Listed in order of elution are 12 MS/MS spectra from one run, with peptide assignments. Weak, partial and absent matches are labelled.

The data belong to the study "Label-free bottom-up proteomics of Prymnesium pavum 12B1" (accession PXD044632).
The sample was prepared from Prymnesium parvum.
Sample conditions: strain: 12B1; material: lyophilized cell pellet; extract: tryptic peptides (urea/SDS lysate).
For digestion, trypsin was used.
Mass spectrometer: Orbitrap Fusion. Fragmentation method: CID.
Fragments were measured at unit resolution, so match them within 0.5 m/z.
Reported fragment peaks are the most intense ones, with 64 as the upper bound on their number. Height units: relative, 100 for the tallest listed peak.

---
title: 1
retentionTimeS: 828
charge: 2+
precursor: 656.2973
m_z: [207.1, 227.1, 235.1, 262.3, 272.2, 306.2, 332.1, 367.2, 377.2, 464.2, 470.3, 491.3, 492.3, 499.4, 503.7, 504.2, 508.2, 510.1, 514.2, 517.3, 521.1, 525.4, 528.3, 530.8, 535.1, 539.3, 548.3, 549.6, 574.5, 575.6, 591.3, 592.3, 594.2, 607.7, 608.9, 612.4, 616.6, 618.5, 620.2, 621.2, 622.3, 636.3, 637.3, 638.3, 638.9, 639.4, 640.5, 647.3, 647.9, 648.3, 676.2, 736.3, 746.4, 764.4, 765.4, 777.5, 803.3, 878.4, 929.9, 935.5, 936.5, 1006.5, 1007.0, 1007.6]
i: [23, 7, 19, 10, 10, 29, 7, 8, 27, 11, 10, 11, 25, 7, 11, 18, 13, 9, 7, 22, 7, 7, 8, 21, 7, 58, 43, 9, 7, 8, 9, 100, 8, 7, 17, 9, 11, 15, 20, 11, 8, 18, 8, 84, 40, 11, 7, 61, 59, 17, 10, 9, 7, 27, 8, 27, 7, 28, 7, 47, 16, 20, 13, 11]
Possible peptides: {"AYAAGTTQGNDSR": "secure, 99%"}
Elemental formula: C52H82N18O22 | Protein match: Uncharacterized protein (AB1Y20_011194, A0AB34INW5)
Interpreted peaks: 207.1: a_2, 235.1: b_2, 262.3: y_2, 306.2: b_3, 377.2: y_3 or b_4, 491.3: y_4, 503.7: y_10++, 517.3: b_6-H2O, 539.3: y_11++, 548.3: y_5, 636.3: b_7, 637.3: b_7 13C, 647.3: precursor-H2O++, 676.2: y_6, 746.4: b_8-H2O, 764.4: b_8, 765.4: b_8 13C, 777.5: y_7, 803.3: b_9-H2O, 878.4: y_8, 935.5: y_9, 936.5: y_9 13C, 1006.5: y_10

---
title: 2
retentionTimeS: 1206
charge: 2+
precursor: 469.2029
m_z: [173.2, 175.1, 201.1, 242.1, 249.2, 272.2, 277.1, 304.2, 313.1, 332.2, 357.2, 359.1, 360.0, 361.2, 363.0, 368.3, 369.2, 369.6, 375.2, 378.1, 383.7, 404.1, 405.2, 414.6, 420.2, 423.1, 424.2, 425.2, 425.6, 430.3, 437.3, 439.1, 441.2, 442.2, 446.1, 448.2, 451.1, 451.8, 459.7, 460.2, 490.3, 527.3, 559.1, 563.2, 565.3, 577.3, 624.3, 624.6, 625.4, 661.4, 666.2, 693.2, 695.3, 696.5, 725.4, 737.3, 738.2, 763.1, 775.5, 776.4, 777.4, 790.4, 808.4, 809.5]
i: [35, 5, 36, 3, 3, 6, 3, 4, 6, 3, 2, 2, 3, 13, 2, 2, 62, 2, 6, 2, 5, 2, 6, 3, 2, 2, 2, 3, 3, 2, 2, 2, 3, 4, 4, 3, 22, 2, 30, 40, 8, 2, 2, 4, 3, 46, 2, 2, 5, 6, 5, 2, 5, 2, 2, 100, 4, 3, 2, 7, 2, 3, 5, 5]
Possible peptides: {"SLC[Carbamidomethyl]SDAER": "secure, 99%"}
Elemental formula: C35H60N12O16S | Protein match: xanthine dehydrogenase (AB1Y20_010508, A0AB34ISG0)
Interpreted peaks: 173.2: a_2, 175.1: y_1, 201.1: b_2, 304.2: y_2, 357.2: y_3-H2O, 361.2: b_3, 369.2: y_6++, 375.2: y_3, 420.2: a_4, 448.2: b_4, 460.2: precursor-H2O++, 490.3: y_4, 563.2: b_5, 577.3: y_5, 737.3: y_6, 738.2: y_6 13C

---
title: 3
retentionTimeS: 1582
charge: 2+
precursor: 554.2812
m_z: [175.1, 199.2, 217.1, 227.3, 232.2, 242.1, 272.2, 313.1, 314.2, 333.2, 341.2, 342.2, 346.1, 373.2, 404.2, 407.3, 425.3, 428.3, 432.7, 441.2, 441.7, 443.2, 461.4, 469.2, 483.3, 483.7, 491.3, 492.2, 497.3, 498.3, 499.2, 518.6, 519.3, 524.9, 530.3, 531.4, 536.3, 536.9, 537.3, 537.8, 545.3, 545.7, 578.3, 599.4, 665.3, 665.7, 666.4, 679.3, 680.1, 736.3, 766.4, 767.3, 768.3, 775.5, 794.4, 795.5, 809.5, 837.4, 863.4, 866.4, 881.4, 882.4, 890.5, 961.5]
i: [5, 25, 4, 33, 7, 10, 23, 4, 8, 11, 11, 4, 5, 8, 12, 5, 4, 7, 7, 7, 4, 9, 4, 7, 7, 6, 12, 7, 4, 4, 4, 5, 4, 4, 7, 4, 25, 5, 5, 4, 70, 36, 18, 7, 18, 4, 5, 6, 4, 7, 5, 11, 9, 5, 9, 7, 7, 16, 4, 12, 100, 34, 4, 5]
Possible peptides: {"LLSESSSATGR": "secure, 99%"}
Elemental formula: C44H78N14O19 | Protein match: Uncharacterized protein (AB1Y20_012737, A0AB34ILH2)
Interpreted peaks: 175.1: y_1, 199.2: a_2, 227.3: b_2, 232.2: y_2, 314.2: b_3, 333.2: y_3, 404.2: y_4, 425.3: b_4-H2O, 441.2: y_9++, 443.2: b_4, 491.3: y_5, 530.3: b_5, 545.3: precursor-H2O++, 578.3: y_6, 599.4: b_6-H2O, 665.3: y_7, 775.5: b_8, 794.4: y_8, 863.4: y_9-H2O, 881.4: y_9, 882.4: y_9 13C

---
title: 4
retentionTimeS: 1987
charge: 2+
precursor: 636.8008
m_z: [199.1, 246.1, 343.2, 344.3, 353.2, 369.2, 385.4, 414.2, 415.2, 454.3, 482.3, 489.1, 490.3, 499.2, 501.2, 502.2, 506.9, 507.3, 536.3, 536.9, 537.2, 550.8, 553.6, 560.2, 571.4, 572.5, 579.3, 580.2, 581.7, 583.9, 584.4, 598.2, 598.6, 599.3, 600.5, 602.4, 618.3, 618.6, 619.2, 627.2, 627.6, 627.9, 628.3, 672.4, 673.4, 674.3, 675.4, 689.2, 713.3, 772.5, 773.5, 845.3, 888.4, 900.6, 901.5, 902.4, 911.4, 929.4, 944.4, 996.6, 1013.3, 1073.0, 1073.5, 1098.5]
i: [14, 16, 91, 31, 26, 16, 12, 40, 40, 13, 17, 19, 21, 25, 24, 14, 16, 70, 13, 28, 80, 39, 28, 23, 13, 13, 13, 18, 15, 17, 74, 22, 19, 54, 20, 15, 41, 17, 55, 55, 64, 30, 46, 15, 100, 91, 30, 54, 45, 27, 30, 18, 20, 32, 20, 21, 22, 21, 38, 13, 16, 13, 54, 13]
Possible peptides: {"AQEC[Carbamidomethyl]AEPQLAR": "secure, 99%"}
Elemental formula: C51H85N17O19S | Protein match: WRKY19-like zinc finger domain-containing protein (AB1Y20_018084, A0AB34JN23)
Interpreted peaks: 246.1: y_2, 489.1: b_4, 537.2: y_9++, 560.2: b_5, 584.4: y_5, 627.6: precursor-H2O++, 689.2: b_6, 713.3: y_6, 944.4: y_8, 1073.5: y_9, 1098.5: b_10

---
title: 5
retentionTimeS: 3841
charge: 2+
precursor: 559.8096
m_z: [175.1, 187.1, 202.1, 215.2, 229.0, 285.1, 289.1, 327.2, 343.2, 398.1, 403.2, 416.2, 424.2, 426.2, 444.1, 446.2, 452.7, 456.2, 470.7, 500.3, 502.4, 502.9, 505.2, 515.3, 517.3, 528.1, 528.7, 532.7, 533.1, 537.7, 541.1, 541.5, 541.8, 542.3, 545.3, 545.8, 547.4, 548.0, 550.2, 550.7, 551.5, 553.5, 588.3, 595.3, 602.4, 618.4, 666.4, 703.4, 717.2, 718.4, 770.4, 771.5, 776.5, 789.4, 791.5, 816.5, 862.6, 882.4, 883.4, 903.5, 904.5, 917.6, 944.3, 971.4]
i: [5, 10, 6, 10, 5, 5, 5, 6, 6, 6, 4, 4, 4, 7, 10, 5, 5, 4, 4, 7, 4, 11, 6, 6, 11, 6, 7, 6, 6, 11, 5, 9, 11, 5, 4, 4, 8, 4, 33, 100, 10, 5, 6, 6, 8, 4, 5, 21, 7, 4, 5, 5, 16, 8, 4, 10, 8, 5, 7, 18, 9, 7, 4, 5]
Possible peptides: {"NSTLTSLNLR": "secure, 99%"}
Elemental formula: C46H83N15O17 | Protein match: COR domain-containing protein (AB1Y20_012354, A0AB34IR57)
Interpreted peaks: 175.1: y_1, 202.1: b_2, 285.1: b_3-H2O, 398.1: b_4-H2O, 416.2: b_4, 500.3: b_5-NH3, 502.9: y_9++, 515.3: y_4, 517.3: b_5, 550.7: precursor-H2O++, 602.4: y_5, 703.4: y_6, 816.5: y_7, 917.6: y_8

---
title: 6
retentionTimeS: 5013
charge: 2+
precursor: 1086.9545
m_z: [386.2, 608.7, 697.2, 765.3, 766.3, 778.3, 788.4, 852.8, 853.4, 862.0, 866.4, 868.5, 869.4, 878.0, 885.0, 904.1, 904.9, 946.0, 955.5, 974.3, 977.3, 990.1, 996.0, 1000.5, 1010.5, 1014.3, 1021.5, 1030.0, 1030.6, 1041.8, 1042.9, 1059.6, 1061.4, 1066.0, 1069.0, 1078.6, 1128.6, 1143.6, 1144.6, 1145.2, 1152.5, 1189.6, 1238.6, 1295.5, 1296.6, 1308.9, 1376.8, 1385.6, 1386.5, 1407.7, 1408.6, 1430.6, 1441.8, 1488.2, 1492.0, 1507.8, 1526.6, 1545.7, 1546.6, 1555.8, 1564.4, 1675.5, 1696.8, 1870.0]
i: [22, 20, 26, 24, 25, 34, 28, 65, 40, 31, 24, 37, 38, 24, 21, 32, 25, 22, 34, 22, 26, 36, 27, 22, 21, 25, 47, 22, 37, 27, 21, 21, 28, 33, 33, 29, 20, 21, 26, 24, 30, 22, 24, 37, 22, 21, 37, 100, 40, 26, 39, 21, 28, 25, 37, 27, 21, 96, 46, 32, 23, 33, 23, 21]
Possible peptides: {"WGAAIEC[Carbamidomethyl]PDMSSPAC[Carbamidomethyl]TTYR": "probable, 90%"}
Elemental formula: C91H137N25O31S3 | Protein match: Uncharacterized protein (AB1Y20_011097, A0AB34INB8)
Interpreted peaks: 386.2: b_4, 788.4: b_7, 868.5: y_7, 955.5: y_8, 1000.5: b_9, 1385.6: y_12, 1386.5: y_12 13C, 1545.7: y_13, 1546.6: y_13 13C

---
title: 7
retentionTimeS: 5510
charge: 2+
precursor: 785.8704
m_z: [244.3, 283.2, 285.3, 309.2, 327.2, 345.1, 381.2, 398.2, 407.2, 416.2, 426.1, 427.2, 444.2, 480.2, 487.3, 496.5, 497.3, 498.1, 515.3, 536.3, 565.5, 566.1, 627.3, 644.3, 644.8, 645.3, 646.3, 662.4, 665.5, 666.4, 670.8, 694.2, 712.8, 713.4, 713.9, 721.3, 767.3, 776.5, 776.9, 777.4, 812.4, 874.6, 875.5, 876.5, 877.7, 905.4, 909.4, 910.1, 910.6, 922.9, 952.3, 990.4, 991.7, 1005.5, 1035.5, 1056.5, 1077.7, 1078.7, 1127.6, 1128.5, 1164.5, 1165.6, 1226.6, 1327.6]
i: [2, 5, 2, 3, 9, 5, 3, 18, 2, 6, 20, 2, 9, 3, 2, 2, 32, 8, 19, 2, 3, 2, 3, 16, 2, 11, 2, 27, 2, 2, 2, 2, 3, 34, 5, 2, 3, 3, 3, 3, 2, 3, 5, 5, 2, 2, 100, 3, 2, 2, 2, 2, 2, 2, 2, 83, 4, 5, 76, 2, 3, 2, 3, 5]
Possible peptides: {"ETNVAFPFEEYPK": "secure, 99%"}
Elemental formula: C74H103N15O23 | Protein match: glutathione transferase (AB1Y20_009985, A0AB34K642)
Interpreted peaks: 244.3: y_2, 327.2: b_3-H2O, 345.1: b_3, 407.2: y_3, 416.2: a_4, 426.1: b_4-H2O, 444.2: b_4, 487.3: a_5, 497.3: b_5-H2O, 498.1: b_5-H2O 13C, 515.3: b_5, 536.3: y_4, 644.3: b_6-H2O, 662.4: b_6, 776.9: precursor-H2O++, 812.4: y_6, 909.4: y_7, 1035.5: b_9, 1056.5: y_8, 1127.6: y_9, 1128.5: y_9 13C, 1164.5: b_10, 1165.6: b_10 13C, 1226.6: y_10, 1327.6: b_11

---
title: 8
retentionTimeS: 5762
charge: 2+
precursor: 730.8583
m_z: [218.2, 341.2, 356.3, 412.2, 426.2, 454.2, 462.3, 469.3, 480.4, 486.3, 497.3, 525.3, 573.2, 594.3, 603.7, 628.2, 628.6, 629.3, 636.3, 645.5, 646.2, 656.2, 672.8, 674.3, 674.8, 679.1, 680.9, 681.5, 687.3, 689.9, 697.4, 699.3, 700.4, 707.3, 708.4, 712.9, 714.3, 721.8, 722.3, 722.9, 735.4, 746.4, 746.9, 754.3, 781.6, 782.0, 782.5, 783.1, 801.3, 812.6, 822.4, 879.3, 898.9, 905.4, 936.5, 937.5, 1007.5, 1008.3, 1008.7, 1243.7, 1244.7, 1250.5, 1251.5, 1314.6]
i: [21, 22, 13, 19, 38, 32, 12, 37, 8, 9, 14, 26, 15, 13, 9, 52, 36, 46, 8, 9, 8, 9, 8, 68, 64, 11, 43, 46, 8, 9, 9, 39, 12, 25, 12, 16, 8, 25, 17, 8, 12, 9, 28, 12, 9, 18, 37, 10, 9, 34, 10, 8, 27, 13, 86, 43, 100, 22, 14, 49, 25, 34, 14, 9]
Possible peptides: {"LPGWAGGDLNFDAK": "secure, 99%"}
Elemental formula: C67H97N17O20 | Protein match: Uncharacterized protein (AB1Y20_018156, A0AB34JNH8)
Interpreted peaks: 218.2: y_2, 454.2: b_4, 462.3: y_4-H2O, 497.3: a_5, 525.3: b_5, 594.3: y_5, 674.3: y_13++, 707.3: y_6, 708.4: y_6 13C, 721.8: precursor-H2O++, 754.3: b_8, 822.4: y_7, 879.3: y_8, 936.5: y_9, 937.5: y_9 13C, 1007.5: y_10, 1008.3: y_10 13C, 1243.7: b_12, 1244.7: b_12 13C, 1250.5: y_12, 1251.5: y_12 13C, 1314.6: b_13

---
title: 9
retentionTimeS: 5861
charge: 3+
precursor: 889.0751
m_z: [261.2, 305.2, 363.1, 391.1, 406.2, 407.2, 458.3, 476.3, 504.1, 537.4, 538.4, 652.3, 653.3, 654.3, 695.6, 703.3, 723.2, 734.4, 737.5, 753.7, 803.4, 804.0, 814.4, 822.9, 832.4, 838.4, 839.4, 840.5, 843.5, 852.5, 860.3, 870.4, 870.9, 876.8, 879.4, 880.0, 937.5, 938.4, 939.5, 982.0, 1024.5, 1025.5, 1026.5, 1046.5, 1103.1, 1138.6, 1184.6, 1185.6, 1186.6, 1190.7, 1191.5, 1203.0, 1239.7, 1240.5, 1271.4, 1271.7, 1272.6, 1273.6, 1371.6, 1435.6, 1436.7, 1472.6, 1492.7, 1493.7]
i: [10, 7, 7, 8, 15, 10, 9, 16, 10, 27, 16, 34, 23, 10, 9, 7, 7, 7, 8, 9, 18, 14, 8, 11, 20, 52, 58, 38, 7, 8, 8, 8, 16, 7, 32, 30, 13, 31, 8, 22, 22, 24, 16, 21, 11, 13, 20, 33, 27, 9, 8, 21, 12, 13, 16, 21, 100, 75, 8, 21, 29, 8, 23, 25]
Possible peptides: {"M[Oxidation]LEALESAEQATAITHEGQMAFDR": "probable, 90%"}
Elemental formula: C111H177N31O41S2 | Protein match: enoyl-CoA hydratase (AB1Y20_000089, A0AB34K5D5)
Interpreted peaks: 261.2: b_2, 703.3: b_6, 838.4: y_15++, 843.5: b_8-H2O, 938.4: y_17++, 982.0: y_18++, 1046.5: y_19++, 1103.1: y_20++, 1138.6: y_21++, 1203.0: y_22++, 1272.6: b_12-H2O, 1273.6: b_12-H2O 13C

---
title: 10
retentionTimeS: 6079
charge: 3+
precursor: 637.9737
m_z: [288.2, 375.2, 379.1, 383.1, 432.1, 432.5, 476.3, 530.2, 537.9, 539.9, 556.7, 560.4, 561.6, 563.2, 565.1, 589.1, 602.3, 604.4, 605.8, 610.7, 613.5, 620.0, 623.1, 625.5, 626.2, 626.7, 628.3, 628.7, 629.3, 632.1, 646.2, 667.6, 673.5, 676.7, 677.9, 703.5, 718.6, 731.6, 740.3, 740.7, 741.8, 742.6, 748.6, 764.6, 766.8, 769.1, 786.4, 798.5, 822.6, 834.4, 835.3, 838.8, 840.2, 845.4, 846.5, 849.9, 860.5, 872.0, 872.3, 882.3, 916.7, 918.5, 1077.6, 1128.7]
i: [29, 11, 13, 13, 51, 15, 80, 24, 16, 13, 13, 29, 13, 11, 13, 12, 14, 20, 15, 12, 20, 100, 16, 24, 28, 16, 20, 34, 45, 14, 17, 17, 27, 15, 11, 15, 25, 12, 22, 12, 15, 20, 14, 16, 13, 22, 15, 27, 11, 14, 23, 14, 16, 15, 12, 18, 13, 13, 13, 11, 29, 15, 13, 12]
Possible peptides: {"NQGESLLSTFSGSQPFGR": "probable, 90%"}
Elemental formula: C82H126N24O29 | Protein match: Uncharacterized protein (AB1Y20_013583, A0AB34IFI7)
Interpreted peaks: 476.3: y_4, 604.4: y_5, 629.3: b_6, 632.1: precursor-H2O+++, 742.6: y_14++, 835.3: y_8 or y_16++, 1077.6: b_10

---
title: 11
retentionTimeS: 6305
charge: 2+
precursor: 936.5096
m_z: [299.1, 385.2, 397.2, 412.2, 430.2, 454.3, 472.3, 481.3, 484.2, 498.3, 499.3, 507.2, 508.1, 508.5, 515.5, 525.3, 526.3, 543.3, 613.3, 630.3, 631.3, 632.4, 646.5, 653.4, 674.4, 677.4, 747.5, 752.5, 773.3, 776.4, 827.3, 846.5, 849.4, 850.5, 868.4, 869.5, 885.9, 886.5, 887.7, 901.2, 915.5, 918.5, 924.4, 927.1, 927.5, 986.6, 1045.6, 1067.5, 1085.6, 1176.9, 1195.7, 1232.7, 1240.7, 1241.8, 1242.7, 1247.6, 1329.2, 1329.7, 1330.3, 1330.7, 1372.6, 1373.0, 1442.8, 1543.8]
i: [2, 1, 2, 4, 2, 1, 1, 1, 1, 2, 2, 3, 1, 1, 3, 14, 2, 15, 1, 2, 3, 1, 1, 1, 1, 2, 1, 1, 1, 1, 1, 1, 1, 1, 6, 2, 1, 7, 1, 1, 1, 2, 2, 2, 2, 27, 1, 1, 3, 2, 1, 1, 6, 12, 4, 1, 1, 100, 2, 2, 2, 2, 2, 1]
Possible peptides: {"LSQTLPFVPLVNADTTR": "secure, 99%"}
Elemental formula: C84H138N22O26 | Protein match: NAD-dependent epimerase/dehydratase domain-containing protein (AB1Y20_009383, A0AB34K4B8)
Interpreted peaks: 412.2: b_4-H2O, 515.5: a_5, 525.3: b_5-H2O, 543.3: b_5, 677.4: y_6, 868.4: b_8-H2O, 886.5: b_8, 986.6: y_9, 1085.6: y_10, 1329.7: y_12, 1442.8: y_13

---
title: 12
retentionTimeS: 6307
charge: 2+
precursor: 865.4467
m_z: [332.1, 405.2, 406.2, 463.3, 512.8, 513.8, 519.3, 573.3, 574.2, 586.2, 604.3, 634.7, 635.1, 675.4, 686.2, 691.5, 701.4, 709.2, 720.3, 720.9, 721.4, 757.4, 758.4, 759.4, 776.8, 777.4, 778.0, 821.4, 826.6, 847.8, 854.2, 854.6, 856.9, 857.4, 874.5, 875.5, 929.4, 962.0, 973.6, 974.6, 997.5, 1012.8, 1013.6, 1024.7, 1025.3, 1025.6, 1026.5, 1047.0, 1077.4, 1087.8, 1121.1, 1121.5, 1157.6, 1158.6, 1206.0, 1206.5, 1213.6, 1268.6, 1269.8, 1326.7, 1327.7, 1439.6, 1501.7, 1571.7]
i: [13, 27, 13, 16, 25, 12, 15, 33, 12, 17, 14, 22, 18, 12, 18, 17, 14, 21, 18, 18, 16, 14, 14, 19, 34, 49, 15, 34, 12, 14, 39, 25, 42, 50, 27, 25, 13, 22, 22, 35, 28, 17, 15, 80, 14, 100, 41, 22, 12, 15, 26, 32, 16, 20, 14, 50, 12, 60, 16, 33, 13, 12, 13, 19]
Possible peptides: {"TQVDEALVDQLITER": "favoured, 65%", "VAMGAAAAGRVAMGAAAAGR": "outside chance, 15%", "other": "outside chance, 20%"}
The evidence is split between these peptides.
Interpreted peaks (first sequence): 405.2: y_3, 573.3: b_5, 574.2: b_5 13C, 701.4: y_12++, 757.4: b_7, 759.4: y_6, 874.5: y_7, 973.6: y_8, 1157.6: y_10